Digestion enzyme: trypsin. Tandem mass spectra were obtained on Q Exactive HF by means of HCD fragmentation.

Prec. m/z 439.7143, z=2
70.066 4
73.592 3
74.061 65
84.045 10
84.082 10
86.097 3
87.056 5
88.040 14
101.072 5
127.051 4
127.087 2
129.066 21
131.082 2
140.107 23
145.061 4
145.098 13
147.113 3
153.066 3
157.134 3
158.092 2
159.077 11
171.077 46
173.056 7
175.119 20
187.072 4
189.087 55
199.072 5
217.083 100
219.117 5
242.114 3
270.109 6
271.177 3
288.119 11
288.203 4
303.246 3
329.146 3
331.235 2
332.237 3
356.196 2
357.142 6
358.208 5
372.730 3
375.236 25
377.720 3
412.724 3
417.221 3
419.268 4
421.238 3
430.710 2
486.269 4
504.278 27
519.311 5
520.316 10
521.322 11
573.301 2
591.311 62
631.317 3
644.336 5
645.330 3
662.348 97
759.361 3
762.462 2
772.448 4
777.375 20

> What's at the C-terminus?
R, that is, arginine.

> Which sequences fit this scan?
TDASESIR
Reliability: confident, 99%

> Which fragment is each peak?
74.061 a1; 84.045 E-H2O immonium; 86.097 L/I immonium; 88.040 D immonium; 131.082 int AS-CO; 158.092 y1-NH3; 159.077 int AS; 175.119 y1; 187.072 int DA; 189.087 a2; 199.072 b2-H2O; 217.083 b2; 270.109 b3-H2O; 271.177 y2-NH3; 288.119 b3; 288.203 y2; 357.142 b4-H2O; 358.208 y3-NH3; 375.236 y3; 430.710 precursor-H2O^2; 486.269 y4-H2O; 504.278 y4; 573.301 y5-H2O; 591.311 y5; 644.336 y6-H2O; 662.348 y6; 759.361 y7-H2O; 777.375 y7